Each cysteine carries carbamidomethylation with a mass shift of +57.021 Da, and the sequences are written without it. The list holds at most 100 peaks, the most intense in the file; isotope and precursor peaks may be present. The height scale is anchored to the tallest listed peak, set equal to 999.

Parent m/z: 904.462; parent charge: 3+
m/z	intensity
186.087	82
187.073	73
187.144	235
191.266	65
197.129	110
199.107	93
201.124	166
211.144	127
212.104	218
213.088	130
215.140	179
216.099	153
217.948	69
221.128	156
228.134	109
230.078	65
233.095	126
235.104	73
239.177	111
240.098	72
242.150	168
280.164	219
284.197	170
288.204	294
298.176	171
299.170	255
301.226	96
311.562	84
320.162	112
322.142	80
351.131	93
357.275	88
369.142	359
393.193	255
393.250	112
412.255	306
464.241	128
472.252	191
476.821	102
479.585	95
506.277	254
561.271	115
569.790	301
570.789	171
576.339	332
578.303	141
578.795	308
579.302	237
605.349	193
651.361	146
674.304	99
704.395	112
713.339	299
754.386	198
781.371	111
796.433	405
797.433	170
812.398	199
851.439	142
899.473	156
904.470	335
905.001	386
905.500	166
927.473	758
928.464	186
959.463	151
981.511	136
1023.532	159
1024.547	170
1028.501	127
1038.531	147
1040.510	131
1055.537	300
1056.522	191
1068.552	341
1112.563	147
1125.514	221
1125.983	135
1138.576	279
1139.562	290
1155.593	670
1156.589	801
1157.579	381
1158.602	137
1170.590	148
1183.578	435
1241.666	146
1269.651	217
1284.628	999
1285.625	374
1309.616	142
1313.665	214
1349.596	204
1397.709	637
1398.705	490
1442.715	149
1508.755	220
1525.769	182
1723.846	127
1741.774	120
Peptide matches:
1) DTVRPNLMQTLEGTPVFVHAGPFAN | almost certain, 99%
Modifications: none
Formula: C121H187N33O36S
Theoretical neutral mass: 2710.3537 Da
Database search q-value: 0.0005
Specificity: one end was not made by the enzyme
Assigned peaks: y_7 at 713.339, y_8 at 812.398, y_11 at 1155.593, y_11^2 at 578.303, y_13 at 1313.665, y_14 at 1442.715, b_4 at 472.252, b_7 at 796.433, b_8 at 927.473, b_8^2 at 464.241, b_9 at 1055.537, b_10 at 1156.589, b_10^2 at 578.795, b_19^2 at 1068.552, y_2-H2O at 186.087, y_2-NH3 at 187.073, b_10-H2O at 1138.576, b_10-NH3 at 1139.562, b_10-H2O^2 at 569.790, a_8 at 899.473, internal TPV-H2O at 280.164, internal TPV at 298.176, internal PVFVHA at 651.361, b_10^2 isotope at 579.302, b_7 isotope at 797.433

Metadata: Proteins were digested with trypsin. Dissociation method: HCD.